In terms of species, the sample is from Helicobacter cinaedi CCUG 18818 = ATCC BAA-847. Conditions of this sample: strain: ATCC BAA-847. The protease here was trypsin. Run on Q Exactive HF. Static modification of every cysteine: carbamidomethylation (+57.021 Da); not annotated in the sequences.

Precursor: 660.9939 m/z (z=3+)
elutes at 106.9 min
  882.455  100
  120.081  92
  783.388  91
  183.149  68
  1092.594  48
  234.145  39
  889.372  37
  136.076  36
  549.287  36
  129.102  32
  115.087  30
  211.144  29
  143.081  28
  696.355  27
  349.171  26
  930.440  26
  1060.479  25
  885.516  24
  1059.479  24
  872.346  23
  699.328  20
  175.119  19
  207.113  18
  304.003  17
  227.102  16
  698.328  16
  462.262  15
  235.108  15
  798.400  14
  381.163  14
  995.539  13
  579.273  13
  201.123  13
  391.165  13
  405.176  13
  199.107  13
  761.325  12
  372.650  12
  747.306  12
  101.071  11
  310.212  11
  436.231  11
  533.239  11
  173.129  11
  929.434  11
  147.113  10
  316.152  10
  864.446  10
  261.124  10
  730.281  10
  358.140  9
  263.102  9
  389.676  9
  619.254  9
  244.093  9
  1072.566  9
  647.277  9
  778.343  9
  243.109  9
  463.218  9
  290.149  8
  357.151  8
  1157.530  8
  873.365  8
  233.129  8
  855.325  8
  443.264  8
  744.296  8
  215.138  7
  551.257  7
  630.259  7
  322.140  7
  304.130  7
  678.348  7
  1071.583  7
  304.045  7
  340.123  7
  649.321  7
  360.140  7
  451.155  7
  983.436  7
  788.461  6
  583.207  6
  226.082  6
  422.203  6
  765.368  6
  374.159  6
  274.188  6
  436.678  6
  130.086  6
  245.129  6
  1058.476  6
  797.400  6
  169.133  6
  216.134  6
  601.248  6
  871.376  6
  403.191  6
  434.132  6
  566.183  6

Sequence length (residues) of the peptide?
Peptide length = 18 residues.

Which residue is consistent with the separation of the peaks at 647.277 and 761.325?
The separation is 114.048, consistent with asparagine (N) at residue mass 114.043.

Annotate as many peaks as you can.
101.07: immonium Q, 115.09: a2, 120.08: immonium F, 129.10: y1-H2O, 130.09: y1-NH3, 143.08: b2, 147.11: y1, 173.13: internal SL-CO, 183.15: internal PI-CO, 201.12: internal SL, 207.11: internal SF-CO, 211.14: internal PI, 216.13: y2-H2O, 234.15: y2, 235.11: internal SF, 243.11: internal QN, 244.09: internal DQ, 263.10: internal FD, 290.15: b3, 304.13: internal SFS-H2O, 310.21: internal PIV, 316.15: internal SLD, 322.14: internal SFS, 349.17: y3, 357.15: internal QNN, 405.18: b4, 463.22: internal FSLD, 533.24: b5, 549.29: y5, 647.28: b6, 678.35: y6-H2O, 696.36: y6, 744.30: b7-NH3, 761.33: b7, 783.39: y7, 864.45: y8-H2O, 871.38: b8-H2O, 872.35: b8-NH3, 882.46: y8, 889.37: b8, 995.54: y9, 1092.59: y10

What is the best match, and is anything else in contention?
AAFDQNNQPIVSFSLDSK [99%]

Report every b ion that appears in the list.
b2, b3, b4, b5, b6, b7 and b8.

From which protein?
Protein translocase subunit SecD (secD, A0AAI8QGP3), residues 309 to 326.

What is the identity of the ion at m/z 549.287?
The ion y5 gives the peak at m/z 549.287; it corresponds to the last 5 residues (SLDSK), charge 1+.

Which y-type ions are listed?
y1, y2, y3, y5, y6, y7, y8, y9 and y10.